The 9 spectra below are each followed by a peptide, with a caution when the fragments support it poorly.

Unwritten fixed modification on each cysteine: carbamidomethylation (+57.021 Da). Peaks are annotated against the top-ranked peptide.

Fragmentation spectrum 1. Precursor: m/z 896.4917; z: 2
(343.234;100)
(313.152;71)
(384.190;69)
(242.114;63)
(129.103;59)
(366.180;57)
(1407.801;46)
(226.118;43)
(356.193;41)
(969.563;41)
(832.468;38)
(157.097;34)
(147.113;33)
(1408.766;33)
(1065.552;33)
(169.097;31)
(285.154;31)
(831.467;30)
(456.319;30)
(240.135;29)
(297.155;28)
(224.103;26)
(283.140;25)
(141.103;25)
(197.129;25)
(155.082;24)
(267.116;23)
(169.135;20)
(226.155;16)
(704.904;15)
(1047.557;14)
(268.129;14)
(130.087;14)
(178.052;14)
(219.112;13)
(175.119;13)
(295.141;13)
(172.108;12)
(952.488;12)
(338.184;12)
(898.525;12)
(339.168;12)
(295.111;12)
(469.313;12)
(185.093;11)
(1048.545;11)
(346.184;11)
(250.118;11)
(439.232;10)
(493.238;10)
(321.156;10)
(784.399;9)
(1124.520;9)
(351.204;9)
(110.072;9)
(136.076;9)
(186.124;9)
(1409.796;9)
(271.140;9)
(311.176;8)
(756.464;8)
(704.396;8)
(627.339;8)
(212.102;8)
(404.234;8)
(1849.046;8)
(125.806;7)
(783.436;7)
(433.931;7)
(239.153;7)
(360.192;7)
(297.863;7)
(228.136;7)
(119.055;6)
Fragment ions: 147.113 [y1+]; 343.234 [y3+]; 456.319 [y4+]; 898.525 [y8+]; 969.563 [y9+]; 1407.801 [y14+]; 704.396 [y14++]; 185.093 [b2+]; 242.114 [b3+]; 313.152 [b4+]; 384.190 [b5+]; 129.103 [y1-H2O+]; 130.087 [y1-NH3+]; 224.103 [b3-H2O+]; 295.141 [b4-H2O+]; 366.180 [b5-H2O+]; 157.097 [a2+]; 285.154 [a4+]; 356.193 [a5+]; 226.118 [int PGA]; 228.136 [int GVA]; 240.135 [int AAP]; 271.140 [int NGV]; 283.140 [int PAN]; 297.155 [int PGAA]; 439.232 [int PANGV]; 704.904 [y14++ 13C]
Proposed sequence: SPGAAPANGVAADQKLPVK as its M+1 isotope (very strong)

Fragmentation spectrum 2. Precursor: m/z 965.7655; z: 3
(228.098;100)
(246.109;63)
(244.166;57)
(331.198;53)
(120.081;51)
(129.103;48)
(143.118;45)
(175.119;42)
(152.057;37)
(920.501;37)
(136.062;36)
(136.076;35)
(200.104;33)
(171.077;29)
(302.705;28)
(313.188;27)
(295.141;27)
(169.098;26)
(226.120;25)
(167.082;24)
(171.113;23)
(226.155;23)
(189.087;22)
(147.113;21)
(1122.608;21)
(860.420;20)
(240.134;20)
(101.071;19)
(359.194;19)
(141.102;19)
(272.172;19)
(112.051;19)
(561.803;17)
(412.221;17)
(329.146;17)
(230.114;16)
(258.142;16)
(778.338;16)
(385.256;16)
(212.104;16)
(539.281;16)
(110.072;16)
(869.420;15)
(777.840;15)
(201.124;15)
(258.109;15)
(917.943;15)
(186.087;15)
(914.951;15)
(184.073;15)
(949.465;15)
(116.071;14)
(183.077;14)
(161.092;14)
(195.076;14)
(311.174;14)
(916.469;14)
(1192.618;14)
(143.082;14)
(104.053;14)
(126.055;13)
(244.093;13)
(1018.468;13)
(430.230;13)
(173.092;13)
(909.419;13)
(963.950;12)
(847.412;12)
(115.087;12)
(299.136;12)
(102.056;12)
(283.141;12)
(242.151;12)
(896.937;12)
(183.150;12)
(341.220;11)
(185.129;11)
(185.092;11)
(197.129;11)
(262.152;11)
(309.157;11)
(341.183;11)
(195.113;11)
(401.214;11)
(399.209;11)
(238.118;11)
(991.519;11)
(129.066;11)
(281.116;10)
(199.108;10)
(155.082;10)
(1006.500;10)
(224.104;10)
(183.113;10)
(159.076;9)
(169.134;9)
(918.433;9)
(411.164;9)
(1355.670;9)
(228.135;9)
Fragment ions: 147.113 [y1+]; 244.166 [y2+]; 411.164 [y3+]; 1018.468 [y8+]; 963.950 [y16++]; 189.087 [b2+]; 246.109 [b3+]; 359.194 [b4+]; 430.230 [b5+]; 129.103 [y1-H2O+]; 226.155 [y2-H2O+]; 313.188 [y3-H3PO4+]; 539.281 [y5-H3PO4+]; 920.501 [y8-H3PO4+]; 1192.618 [y11-H3PO4+]; 1355.670 [y12-H3PO4+]; 914.951 [y16-H3PO4++]; 171.077 [b2-H2O+]; 228.098 [b3-H2O+]; 341.183 [b4-H2O+]; 412.221 [b5-H2O+]; 161.092 [a2+]; 331.198 [a4+]; 242.151 [int GIA]; 283.141 [int NAP]; 329.146 [int AQE]; 101.071 [imm(Q)]; 102.056 [imm(E)]; 120.081 [imm(F)]; 136.076 [imm(Y)]
Proposed sequence: TSGIAQEIS[Phospho]PQTFYSNAPQRPES[Phospho]PK as its M+2 isotope (very strong)

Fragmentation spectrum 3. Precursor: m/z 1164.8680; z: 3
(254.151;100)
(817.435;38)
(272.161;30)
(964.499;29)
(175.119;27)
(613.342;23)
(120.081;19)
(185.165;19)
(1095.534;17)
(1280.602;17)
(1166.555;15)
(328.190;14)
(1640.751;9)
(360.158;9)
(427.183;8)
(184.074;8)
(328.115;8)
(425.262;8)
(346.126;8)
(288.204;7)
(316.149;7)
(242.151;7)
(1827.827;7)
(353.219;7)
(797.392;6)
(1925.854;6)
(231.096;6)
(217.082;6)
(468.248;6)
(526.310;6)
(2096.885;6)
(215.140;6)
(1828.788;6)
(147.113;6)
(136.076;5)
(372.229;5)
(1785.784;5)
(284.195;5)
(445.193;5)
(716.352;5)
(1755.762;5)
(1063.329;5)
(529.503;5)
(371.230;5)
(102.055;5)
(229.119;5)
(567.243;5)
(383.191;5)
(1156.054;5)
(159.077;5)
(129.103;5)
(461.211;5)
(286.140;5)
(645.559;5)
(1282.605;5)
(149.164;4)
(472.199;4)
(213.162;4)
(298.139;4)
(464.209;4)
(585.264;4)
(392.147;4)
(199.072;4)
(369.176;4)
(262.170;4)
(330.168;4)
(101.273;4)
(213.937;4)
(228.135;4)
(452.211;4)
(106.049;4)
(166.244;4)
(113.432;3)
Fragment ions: 175.119 [y1+]; 288.204 [y2+]; 425.262 [y3+]; 526.310 [y4+]; 613.342 [y5+]; 817.435 [y7+]; 964.499 [y8+]; 1095.534 [y9+]; 1166.555 [y10+]; 1280.602 [y11+]; 1640.751 [y14+]; 1755.762 [y15+]; 159.077 [b2+]; 272.161 [b3+]; 371.230 [b4+]; 716.352 [b7+]; 254.151 [b3-H2O+]; 353.219 [b4-H2O+]; 468.248 [b5-H2O+]; 797.392 [b8-H2O+]; 185.165 [int IV-CO]; 199.072 [int DT-H2O]; 213.162 [int IV]; 215.140 [int TI]; 217.082 [int DT]; 228.135 [int LN]; 229.119 [int EV]; 231.096 [int TE]; 286.140 [int EVG]; 298.139 [int VDT-H2O]; 316.149 [int VDT]; 328.115 [int DTE-H2O]; 330.168 [int TEV]; 346.126 [int DTE]; 392.147 [int DEF]; 445.193 [int VDTE]; 102.055 [imm(E)]; 120.081 [imm(F)]
Proposed sequence: GTIVDTEVGADEFTMVADCSLNAMFGFSTHLR as its M+1 isotope (very strong)

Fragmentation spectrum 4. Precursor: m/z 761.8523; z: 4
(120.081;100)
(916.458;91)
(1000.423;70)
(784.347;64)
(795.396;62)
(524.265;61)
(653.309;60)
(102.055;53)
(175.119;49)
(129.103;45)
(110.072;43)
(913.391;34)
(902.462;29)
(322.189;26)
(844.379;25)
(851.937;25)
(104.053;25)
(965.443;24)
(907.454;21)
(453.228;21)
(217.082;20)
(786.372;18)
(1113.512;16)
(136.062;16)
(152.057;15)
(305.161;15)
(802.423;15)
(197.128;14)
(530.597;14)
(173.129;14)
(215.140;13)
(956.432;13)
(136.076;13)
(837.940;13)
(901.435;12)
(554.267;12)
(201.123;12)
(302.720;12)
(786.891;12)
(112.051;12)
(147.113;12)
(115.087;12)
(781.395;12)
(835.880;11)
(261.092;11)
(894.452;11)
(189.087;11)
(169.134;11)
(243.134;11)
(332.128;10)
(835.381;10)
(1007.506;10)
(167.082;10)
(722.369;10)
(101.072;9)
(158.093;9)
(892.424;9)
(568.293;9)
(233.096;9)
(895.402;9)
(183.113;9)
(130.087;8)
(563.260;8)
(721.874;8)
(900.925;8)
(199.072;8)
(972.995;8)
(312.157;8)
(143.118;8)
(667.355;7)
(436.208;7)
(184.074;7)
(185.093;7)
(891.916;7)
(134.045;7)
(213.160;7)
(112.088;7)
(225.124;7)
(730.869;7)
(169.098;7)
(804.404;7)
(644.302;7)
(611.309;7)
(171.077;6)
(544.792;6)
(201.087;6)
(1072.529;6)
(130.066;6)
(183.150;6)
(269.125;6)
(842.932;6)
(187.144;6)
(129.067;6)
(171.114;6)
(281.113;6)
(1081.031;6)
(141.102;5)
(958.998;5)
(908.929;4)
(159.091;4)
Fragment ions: 175.119 [y1+]; 322.189 [y2+]; 453.228 [y3+]; 524.265 [y4+]; 653.309 [y5+]; 784.347 [y6+]; 913.391 [y7+]; 1000.423 [y8+]; 1113.512 [y9+]; 844.379 [b15++]; 563.260 [b15+++]; 900.925 [b16++]; 965.443 [b17++]; 158.093 [y1-NH3+]; 305.161 [y2-NH3+]; 269.125 [b2-NH3+]; 554.267 [b5-H3PO4+]; 667.355 [b6-H3PO4+]; 544.792 [b10-H3PO4++]; 730.869 [b14-H3PO4++]; 835.381 [b15-H2O++]; 851.937 [b16-H3PO4++]; 891.916 [b16-H2O++]; 916.458 [b17-H3PO4++]; 956.432 [b17-H2O++]; 972.995 [b18-H3PO4++]; 1081.031 [b20-H3PO4++]; 102.055 [a1+]; 129.067 [int AG]; 167.082 [int PS-H2O]; 171.077 [int ST-H2O]; 173.129 [int IS-CO]; 183.113 [int IS-H2O]; 185.093 [int PS]; 189.087 [int ST]; 199.072 [int SE-H2O]; 201.087 [int EA]; 201.123 [int IS]; 215.140 [int EL-CO]; 217.082 [int SE]; 225.124 [int EL-H2O]; 233.096 [int EM-CO]; 243.134 [int EL]; 261.092 [int EM]; 332.128 [int MEA]; 101.072 [imm(Q)]; 104.053 [imm(M)]; 110.072 [imm(H)]; 112.088 [imm(R-NH3)]; 120.081 [imm(F)]; 835.880 [b15-H2O++ 13C]; 892.424 [b16-H2O++ 13C]
Proposed sequence: ERAQS[Phospho]LAGHRPSSTELEISEMEAMFR as its M+2 isotope (moderate) or ERAQSLAGHRPS[Phospho]STELEISEMEAMFR as its M+2 isotope (very weak) or ERAQSLAGHRPSS[Phospho]TELEISEMEAMFR as its M+2 isotope (very weak)
The peaks do not settle the modification site.

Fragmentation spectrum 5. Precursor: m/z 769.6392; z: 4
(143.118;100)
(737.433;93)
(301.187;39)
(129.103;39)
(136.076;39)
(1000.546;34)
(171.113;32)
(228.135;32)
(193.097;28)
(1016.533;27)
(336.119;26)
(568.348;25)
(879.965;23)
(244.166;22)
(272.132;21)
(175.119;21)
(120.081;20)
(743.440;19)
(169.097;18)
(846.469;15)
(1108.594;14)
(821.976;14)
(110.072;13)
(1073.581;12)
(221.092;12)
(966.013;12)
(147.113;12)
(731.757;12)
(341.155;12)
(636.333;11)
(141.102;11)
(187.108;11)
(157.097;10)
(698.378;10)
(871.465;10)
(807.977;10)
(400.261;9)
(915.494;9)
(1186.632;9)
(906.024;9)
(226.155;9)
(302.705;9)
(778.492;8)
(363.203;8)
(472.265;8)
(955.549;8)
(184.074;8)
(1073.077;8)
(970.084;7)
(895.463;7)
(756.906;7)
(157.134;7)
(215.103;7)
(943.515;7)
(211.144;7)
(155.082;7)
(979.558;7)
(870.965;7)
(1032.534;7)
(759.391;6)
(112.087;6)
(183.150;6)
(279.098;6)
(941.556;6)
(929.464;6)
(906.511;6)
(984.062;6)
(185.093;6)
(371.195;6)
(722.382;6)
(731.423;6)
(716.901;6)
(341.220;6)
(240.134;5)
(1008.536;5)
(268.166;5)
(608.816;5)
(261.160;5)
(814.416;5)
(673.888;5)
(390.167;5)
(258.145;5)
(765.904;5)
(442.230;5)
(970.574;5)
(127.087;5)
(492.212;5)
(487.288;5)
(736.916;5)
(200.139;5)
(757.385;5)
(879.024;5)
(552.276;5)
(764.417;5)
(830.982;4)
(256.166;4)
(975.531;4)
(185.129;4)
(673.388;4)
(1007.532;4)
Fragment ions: 175.119 [y1+]; 636.333 [y6+]; 846.469 [y8+]; 943.515 [y9+]; 472.265 [y9++]; 1000.546 [y10+]; 171.113 [b2+]; 228.135 [b3+]; 879.965 [y17-H3PO4++]; 915.494 [y18-H3PO4++]; 966.013 [y19-H3PO4++]; 1016.533 [y20-H3PO4++]; 1073.077 [y21-H3PO4++]; 1108.594 [y22-H3PO4++]; 1186.632 [y24-H3PO4++]; 814.416 [b9-H2O+]; 143.118 [a2+]; 200.139 [a3+]; 256.166 [int VGV]; 336.119 [int GYD]; 341.220 [int GVAI]; 371.195 [int DVGV]; 110.072 [imm(H)]; 112.087 [imm(R-NH3)]; 136.076 [imm(Y)]; 1073.581 [y21-H3PO4++ 13C]
Proposed sequence: GLGYDVGVAITTAPHRLS[Phospho]ADGPPLSSSTVR as its M+1 isotope (very strong)

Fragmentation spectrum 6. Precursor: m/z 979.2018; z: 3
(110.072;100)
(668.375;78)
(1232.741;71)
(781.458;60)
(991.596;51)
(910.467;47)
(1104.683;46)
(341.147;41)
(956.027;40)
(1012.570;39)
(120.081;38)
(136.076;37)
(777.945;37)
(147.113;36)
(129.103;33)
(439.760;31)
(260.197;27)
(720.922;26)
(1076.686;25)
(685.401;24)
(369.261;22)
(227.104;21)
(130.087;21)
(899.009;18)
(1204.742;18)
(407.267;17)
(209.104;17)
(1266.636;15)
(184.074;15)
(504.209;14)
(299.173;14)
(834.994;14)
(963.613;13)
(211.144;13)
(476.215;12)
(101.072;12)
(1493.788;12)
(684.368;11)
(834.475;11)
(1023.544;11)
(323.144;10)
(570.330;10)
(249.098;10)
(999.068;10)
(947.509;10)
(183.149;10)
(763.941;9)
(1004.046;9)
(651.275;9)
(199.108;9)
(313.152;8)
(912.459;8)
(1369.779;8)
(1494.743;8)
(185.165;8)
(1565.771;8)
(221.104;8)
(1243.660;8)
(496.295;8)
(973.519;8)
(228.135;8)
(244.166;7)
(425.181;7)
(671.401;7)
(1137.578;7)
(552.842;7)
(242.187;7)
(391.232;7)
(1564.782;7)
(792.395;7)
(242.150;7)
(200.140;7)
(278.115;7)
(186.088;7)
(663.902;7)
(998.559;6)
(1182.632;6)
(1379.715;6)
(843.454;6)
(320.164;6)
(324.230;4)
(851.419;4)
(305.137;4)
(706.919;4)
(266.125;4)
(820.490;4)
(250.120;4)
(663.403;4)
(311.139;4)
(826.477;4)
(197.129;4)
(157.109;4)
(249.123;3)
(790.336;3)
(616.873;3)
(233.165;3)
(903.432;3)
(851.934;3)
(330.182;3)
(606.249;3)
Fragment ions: 147.113 [y1+]; 260.197 [y2+]; 407.267 [y3+]; 570.330 [y4+]; 684.368 [y5+]; 910.467 [y7+]; 1023.544 [y8+]; 1137.578 [y9+]; 1266.636 [y10+]; 1379.715 [y11+]; 1493.788 [y12+]; 1564.782 [y13+]; 851.419 [y14++]; 369.261 [b3+]; 668.375 [b6+]; 781.458 [b7+]; 391.232 [b7++]; 439.760 [b8++]; 991.596 [b9+]; 496.295 [b9++]; 1104.683 [b10+]; 552.842 [b10++]; 1232.741 [b11+]; 616.873 [b11++]; 1369.779 [b12+]; 685.401 [b12++]; 720.922 [b13++]; 777.945 [b14++]; 834.475 [b15++]; 899.009 [b16++]; 956.027 [b17++]; 1012.570 [b18++]; 1182.632 [b21++]; 129.103 [y1-H2O+]; 130.087 [y1-NH3+]; 242.187 [y2-H2O+]; 947.509 [b17-NH3++]; 1004.046 [b18-NH3++]; 185.165 [a2+]; 1076.686 [a10+]; 1204.742 [a11+]; 183.149 [int IP-CO]; 186.088 [int AN]; 199.108 [int PE-CO]; 200.140 [int NI-CO]; 209.104 [int HA]; 211.144 [int IP]; 227.104 [int PE]; 228.135 [int NI]; 242.150 [int IQ]; 250.120 [int NY-CO]; 266.125 [int QH]; 278.115 [int NY]; 299.173 [int ANI]; 311.139 [int YF]; 323.144 [int HAN]; 324.230 [int IPL]; 341.147 [int PEN]; 425.181 [int NYF]; 504.209 [int PENY]; 651.275 [int PENYF]; 101.072 [imm(Q)]; 110.072 [imm(H)]; 120.081 [imm(F)]; 136.076 [imm(Y)]
Proposed sequence: VLRPSDIPLIQHANIENLPENYFLK as its M+2 isotope (very strong)

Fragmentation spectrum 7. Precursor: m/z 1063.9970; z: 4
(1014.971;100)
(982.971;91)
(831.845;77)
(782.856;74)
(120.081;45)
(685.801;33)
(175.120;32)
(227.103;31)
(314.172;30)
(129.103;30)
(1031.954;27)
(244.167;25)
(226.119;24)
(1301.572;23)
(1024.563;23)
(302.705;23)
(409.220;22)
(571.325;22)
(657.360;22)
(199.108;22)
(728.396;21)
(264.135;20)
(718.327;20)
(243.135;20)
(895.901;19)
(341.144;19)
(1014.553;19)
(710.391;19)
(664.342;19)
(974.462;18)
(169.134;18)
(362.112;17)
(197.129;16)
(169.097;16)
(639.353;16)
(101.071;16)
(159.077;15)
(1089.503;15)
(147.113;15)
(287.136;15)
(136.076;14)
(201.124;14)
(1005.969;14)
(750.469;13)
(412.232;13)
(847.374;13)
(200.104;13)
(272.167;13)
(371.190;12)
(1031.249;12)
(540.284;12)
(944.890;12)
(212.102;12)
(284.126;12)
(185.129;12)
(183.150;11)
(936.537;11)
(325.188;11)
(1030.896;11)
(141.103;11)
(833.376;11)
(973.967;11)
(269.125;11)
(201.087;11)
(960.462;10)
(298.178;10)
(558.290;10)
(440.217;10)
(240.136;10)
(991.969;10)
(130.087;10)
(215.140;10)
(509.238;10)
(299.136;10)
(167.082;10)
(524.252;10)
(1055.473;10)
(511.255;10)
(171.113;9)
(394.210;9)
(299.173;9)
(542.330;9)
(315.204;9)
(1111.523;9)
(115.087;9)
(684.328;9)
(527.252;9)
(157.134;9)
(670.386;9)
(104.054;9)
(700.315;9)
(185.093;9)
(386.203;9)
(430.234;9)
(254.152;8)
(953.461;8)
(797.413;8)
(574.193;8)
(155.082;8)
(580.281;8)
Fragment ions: 175.120 [y1+]; 409.220 [y3+]; 524.252 [y4+]; 718.327 [y6+]; 847.374 [y7+]; 960.462 [y8+]; 1089.503 [y9+]; 1301.572 [y11+]; 831.845 [y14++]; 944.890 [y16++]; 159.077 [b2+]; 430.234 [b5+]; 558.290 [b6+]; 657.360 [b7+]; 728.396 [b8+]; 700.315 [y6-H2O+]; 685.801 [y12-H3PO4++]; 782.856 [y14-H3PO4++]; 895.901 [y16-H3PO4++]; 254.152 [b3-H2O+]; 540.284 [b6-H2O+]; 639.353 [b7-H2O+]; 710.391 [b8-H2O+]; 244.167 [a3+]; 269.125 [int SAQ-H2O]; 287.136 [int SAQ]; 298.178 [int PVT]; 299.173 [int AQV]; 314.172 [int LEA]; 341.144 [int PEN]; 362.112 [int PPS[Phospho]]; 386.203 [int SAQV]; 440.217 [int PENV]; 527.252 [int PENVS]; 574.193 [int PPS[Phospho]PD]; 101.071 [imm(Q)]; 120.081 [imm(F)]
Proposed sequence: SALSAQVAPENVSPVTDDGVLEAIPEPPS[Phospho]PDELEGHDFSR as its M+1 isotope (strong)

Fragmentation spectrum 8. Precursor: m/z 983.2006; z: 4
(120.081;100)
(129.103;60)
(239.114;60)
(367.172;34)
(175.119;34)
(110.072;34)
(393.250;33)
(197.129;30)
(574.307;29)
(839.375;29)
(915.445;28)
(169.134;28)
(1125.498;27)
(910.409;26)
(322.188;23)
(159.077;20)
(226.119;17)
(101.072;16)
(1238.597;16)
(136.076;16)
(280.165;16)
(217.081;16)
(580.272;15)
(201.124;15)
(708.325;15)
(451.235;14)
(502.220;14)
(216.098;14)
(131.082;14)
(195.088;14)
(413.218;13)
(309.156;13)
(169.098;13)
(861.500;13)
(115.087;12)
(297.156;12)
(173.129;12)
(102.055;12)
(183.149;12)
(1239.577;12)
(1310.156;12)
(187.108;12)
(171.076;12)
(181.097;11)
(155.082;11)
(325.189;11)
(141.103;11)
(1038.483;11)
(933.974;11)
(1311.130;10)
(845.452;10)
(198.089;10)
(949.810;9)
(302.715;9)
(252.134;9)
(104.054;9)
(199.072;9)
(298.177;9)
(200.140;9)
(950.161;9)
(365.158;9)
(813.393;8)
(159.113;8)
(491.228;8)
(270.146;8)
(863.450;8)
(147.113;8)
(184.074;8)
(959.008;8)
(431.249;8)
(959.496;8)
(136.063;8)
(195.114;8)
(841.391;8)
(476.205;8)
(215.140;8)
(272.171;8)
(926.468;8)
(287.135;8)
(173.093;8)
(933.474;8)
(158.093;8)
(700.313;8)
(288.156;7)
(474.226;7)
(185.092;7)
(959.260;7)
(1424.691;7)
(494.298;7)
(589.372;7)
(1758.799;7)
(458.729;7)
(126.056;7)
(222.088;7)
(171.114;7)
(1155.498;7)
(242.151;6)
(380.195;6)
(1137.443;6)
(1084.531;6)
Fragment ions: 175.119 [y1+]; 322.188 [y2+]; 451.235 [y3+]; 226.119 [y3++]; 580.272 [y4+]; 708.325 [y5+]; 839.375 [y6+]; 910.409 [y7+]; 1038.483 [y8+]; 1125.498 [y9+]; 1238.597 [y10+]; 1424.691 [y12+]; 159.077 [b2+]; 476.205 [b5+]; 158.093 [y1-NH3+]; 1137.443 [b11-H2O+]; 131.082 [a2+]; 270.146 [int TSV-H2O]; 280.165 [int TPV-H2O]; 287.135 [int SQA]; 288.156 [int TSV]; 298.177 [int TPV]; 325.189 [int PVQ]; 491.228 [int T[Phospho]PVL]; 101.072 [imm(Q)]; 102.055 [imm(E)]; 104.054 [imm(M)]; 120.081 [imm(F)]
Proposed sequence: SATDTSNFDSEFTSVT[Phospho]PVLTPVQSVLSQAMQEEFR as its M+1 isotope (very weak) or SATDTS[Phospho]NFDSEFTSVTPVLTPVQSVLSQAMQEEFR as its M+1 isotope (very weak) or SATDTSNFDS[Phospho]EFTSVTPVLTPVQSVLSQAMQEEFR as its M+1 isotope (very weak) or SATDTSNFDSEFTSVTPVLT[Phospho]PVQSVLSQAMQEEFR as its M+1 isotope (very weak)
The peaks do not settle the modification site.

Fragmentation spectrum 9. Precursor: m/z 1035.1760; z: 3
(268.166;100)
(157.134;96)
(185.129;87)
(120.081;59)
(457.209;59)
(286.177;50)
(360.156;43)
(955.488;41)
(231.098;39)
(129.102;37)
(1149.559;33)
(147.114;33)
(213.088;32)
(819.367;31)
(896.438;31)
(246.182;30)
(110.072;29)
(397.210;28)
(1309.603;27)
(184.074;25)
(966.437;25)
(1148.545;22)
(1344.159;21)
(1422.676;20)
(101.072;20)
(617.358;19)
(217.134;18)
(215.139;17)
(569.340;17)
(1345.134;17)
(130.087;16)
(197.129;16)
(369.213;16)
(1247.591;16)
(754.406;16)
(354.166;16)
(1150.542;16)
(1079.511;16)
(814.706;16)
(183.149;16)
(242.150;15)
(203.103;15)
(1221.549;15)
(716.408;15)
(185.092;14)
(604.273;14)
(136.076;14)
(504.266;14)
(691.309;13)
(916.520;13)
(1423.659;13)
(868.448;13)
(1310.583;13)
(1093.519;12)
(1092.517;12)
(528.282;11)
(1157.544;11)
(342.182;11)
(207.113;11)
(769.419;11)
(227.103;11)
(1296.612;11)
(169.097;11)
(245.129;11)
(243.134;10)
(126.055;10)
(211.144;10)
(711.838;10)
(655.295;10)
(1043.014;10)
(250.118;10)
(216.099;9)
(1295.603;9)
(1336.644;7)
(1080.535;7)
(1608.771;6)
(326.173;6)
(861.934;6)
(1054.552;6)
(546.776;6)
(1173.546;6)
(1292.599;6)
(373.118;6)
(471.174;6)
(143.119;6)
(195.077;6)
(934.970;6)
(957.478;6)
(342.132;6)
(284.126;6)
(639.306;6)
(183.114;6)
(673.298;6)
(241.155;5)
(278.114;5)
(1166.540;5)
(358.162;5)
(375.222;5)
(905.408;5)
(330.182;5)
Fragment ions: 147.114 [y1+]; 246.182 [y2+]; 375.222 [y3+]; 504.266 [y4+]; 617.358 [y5+]; 754.406 [y6+]; 868.448 [y7+]; 955.488 [y8+]; 546.776 [y9++]; 1149.559 [y10+]; 1309.603 [y11+]; 655.295 [y11++]; 1422.676 [y12+]; 711.838 [y12++]; 1608.771 [y14+]; 934.970 [y16++]; 1173.546 [y20++]; 1295.603 [y22++]; 1344.159 [y23++]; 185.129 [b2+]; 286.177 [b3+]; 129.102 [y1-H2O+]; 130.087 [y1-NH3+]; 268.166 [b3-H2O+]; 397.210 [b4-H2O+]; 157.134 [a2+]; 197.129 [int LT-H2O]; 203.103 [int TE-CO]; 213.088 [int TE-H2O]; 215.139 [int LT]; 216.099 [int SQ]; 217.134 [int PF-CO]; 227.103 [int EP]; 231.098 [int TE]; 243.134 [int LE]; 245.129 [int PF]; 342.182 [int PPF]; 358.162 [int EEV]; 360.156 [int PFD]; 457.209 [int PPFD]; 604.273 [int PPFDF]; 691.309 [int PPFDFS]; 101.072 [imm(Q)]; 110.072 [imm(H)]; 120.081 [imm(F)]
Proposed sequence: ALTEPPFDFSQFLSVICGHSNHLEEVK as its M+2 isotope (strong)

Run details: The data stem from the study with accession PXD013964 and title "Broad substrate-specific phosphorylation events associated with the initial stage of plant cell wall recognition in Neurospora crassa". Sample from Neurospora crassa. Digested with trypsin. Mass spectrometer: Q Exactive.